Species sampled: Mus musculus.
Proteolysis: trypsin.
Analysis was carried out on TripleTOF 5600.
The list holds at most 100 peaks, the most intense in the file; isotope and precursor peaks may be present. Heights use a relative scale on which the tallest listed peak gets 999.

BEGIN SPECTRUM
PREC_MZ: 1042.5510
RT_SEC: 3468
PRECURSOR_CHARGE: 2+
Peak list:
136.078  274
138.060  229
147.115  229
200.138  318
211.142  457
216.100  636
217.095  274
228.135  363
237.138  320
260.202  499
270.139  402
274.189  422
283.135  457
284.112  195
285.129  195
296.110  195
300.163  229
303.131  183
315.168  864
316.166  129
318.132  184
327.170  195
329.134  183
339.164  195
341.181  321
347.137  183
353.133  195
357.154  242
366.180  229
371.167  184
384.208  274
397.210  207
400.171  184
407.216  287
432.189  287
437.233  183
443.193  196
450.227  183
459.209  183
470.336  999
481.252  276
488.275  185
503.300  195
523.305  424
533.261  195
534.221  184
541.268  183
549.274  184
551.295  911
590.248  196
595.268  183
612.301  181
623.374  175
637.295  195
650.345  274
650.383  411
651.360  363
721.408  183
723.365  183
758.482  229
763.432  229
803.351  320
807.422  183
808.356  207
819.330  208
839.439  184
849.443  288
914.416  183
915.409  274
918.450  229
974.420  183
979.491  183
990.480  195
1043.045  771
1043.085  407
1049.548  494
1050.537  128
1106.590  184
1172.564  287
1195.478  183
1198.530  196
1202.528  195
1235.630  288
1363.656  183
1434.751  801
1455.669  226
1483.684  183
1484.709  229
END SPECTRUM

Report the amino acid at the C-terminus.
Lysine (K)

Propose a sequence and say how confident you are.
SQVVHVAQEAYDSSLPLIK - firm

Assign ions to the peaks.
147.115 y1+ +K
260.202 y2+ +I
470.336 y4+ +PL
1106.590 y10+
1235.630 y11+ +E
1434.751 y13+ +AQ
216.100 b2+ +SQ
315.168 b3+ +V
551.295 b5+ +VH
721.408 b7+ +VA
849.443 b8+ +Q
1049.548 b10+ +EA
397.210 b4-NH3+
481.252 b9-NH3++
1483.684 b14-H2O+
136.078 Imm-Y

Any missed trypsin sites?
Zero missed sites.